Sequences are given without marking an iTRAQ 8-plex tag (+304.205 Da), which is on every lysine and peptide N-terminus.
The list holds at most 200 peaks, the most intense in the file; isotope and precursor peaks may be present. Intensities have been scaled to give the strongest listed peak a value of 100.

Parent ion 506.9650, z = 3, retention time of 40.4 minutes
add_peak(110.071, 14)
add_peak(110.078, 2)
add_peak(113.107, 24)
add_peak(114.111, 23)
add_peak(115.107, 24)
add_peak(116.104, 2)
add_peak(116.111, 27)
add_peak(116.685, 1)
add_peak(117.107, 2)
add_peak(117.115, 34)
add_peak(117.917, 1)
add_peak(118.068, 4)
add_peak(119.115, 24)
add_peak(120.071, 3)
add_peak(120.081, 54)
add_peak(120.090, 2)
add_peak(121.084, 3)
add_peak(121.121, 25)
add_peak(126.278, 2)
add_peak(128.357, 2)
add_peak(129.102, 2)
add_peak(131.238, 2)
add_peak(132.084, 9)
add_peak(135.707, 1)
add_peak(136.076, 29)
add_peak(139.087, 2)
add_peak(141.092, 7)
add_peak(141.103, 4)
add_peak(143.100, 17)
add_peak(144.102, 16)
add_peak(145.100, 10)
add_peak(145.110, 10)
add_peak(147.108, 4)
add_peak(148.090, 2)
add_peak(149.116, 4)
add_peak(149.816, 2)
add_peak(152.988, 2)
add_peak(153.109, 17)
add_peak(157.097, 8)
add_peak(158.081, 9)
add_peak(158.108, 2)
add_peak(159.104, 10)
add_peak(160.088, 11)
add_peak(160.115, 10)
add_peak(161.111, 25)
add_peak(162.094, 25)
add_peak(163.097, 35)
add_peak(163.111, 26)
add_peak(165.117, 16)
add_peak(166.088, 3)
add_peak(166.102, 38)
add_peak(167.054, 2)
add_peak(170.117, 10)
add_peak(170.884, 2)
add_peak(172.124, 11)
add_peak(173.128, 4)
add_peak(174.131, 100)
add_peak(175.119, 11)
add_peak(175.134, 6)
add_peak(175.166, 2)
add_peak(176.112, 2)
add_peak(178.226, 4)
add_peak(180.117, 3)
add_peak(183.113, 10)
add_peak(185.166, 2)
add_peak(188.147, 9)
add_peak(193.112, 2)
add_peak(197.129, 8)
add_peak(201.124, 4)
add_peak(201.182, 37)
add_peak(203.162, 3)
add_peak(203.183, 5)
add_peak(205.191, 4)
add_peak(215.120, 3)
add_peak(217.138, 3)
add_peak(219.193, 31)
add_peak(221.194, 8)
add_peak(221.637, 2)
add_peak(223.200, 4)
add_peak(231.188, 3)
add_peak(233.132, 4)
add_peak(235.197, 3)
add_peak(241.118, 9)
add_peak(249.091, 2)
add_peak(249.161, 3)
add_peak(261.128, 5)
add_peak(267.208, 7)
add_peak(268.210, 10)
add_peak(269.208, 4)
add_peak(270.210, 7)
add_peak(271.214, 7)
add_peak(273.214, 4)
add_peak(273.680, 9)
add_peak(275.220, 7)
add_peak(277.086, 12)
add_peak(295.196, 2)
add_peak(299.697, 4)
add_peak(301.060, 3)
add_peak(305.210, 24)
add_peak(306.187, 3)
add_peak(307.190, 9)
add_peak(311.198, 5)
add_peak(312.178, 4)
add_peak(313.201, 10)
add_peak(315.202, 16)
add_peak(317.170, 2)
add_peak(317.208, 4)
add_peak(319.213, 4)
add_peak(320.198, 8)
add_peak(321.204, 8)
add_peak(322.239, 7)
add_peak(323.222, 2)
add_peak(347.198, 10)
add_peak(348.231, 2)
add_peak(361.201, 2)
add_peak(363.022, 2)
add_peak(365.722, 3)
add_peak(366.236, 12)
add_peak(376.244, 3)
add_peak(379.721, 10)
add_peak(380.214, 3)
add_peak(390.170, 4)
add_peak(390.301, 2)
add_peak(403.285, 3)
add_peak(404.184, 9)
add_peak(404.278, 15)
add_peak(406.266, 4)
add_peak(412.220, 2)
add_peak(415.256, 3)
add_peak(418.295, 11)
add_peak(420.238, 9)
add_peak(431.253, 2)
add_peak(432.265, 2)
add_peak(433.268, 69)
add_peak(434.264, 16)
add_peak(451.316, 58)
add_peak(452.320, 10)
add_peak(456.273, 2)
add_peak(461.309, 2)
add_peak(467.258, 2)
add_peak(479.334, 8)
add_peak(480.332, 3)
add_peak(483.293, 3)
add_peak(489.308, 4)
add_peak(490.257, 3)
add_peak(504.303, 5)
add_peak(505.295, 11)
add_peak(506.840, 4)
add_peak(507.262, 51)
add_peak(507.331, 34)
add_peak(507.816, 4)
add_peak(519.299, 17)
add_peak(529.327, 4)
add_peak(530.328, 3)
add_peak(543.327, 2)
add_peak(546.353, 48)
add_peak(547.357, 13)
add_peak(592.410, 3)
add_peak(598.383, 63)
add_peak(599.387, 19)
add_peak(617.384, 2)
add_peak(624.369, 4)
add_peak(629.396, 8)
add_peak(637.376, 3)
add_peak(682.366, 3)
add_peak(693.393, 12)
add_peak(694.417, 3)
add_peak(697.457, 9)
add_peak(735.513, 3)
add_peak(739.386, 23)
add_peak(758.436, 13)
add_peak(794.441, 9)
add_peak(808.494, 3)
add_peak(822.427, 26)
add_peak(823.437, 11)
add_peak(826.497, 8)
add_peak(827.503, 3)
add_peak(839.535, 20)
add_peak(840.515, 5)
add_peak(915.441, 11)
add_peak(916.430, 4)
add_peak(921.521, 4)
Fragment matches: 451.316 (y1) | 598.383 (y2) | 299.697 (y2++) | 697.457 (y3) | 826.497 (y4) | 433.268 (b1) | 546.353 (b2) | 693.393 (b3) | 822.427 (b4) | 808.494 (y4-H2O) | 529.327 (b2-NH3) | 758.436 (b4-CH4SO) | 794.441 (a4) | 390.170 (int. LM[+15.9949]E) | 305.210 (cleaved tag) | 113.107 (reporter ion) | 114.111 (reporter ion) | 115.107 (reporter ion) | 116.104 (reporter ion) | 116.111 (reporter ion) | 117.107 (reporter ion) | 117.115 (reporter ion) | 119.115 (reporter ion) | 121.121 (reporter ion) | 452.320 (y1 M+1) | 530.328 (b2-NH3 M+1) | 547.357 (b2 M+1) | 599.387 (y2 M+1) | 823.437 (b4 M+1) | 827.503 (y4 M+1)
Peptide: QLM[+15.9949]EVFK (prob. 0.99)
Modified residues: oxidation on M3; Calculated monoisotopic mass: 1517.8737 Da; Mass error: -0.4 ppm; Explained intensity: 31%; Bonds covered: 6 of 6; Protein's organism: Bos taurus; Residues the ladder does not order: none

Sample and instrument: Sample from Bos taurus. Recorded for this sample: material: serum; extract: abundant protein depletion (ProteoMiner), tryptic peptides. The proteins were cleaved with trypsin. Instrument used: LTQ Orbitrap. Fragmentation used: HCD.